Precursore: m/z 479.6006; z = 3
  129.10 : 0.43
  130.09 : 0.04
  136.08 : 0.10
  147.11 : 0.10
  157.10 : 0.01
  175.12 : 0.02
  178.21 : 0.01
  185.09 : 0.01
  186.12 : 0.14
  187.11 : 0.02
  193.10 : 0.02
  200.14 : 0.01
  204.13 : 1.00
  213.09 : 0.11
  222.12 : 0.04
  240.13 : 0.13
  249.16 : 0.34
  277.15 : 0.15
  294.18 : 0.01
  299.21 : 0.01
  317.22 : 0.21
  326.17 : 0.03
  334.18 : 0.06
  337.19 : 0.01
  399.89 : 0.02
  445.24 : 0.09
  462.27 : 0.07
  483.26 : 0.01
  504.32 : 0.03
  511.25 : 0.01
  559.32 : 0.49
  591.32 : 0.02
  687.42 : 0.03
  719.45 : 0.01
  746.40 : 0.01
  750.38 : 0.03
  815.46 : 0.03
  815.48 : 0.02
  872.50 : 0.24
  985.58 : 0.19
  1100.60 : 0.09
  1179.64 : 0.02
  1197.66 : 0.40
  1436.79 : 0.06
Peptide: [Gln->pyro-Glu]-QKPDIGGAKPSSIR
Match confidence: tentative
Other candidates: [Gln->pyro-Glu]-QKPDIGGAKPSSLR (tentative)
Mass alone cannot separate the I and L versions.
Neutral mass: 1435.780 Da
Fragment annotation (first sequence): 559.32 is y5, 1197.66 is y12, 872.50 is y9, 985.58 is y10, 240.13 is b2, 1100.60 is y11, 445.24 is y4-NH3, 462.27 is y4, 1436.79 is precursor, 222.12 is b2-H2O, 326.17 is internal-PDI, 750.38 is b8, 687.42 is y6, 1179.64 is y12-H2O, 815.48 is y8, 175.12 is y1, 399.89 is y12³⁺, 337.19 is b3

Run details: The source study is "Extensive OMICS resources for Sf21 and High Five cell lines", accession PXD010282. The study's record names Spodoptera frugiperda and Trichoplusia ni. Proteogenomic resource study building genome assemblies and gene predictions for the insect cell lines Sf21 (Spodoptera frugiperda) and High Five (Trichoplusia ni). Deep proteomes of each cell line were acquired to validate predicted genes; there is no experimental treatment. Recorded for this sample: strain: High Five; material: cells; extract: tryptic peptides, high pH reversed-phase prefractionated; method: MaxQuant Andromeda peak list, HCD FTMS. Enzyme: trypsin. Note that fragments of known charge are reported as if singly charged.